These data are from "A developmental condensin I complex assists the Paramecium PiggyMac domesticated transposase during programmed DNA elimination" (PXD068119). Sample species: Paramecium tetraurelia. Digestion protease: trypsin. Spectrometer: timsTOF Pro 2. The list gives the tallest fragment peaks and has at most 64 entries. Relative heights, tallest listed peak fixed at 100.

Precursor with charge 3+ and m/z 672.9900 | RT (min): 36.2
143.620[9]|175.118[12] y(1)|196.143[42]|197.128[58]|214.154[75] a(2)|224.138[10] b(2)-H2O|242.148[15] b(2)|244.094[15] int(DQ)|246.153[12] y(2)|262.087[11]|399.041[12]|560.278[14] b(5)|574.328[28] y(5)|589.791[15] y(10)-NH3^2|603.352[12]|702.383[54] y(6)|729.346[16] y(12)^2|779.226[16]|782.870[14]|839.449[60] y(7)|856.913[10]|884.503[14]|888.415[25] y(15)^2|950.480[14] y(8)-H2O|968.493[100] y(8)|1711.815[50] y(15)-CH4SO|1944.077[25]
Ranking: {"QIFGNM(+15.99)DQVEHQSLQAR": 0.99}
Elemental formula: C84H133N27O29S
Error: -0.1 ppm
Matched intensity: 70%
Order taken from the database: Q1-I2, F3-N5, M6-V9, S13-Q15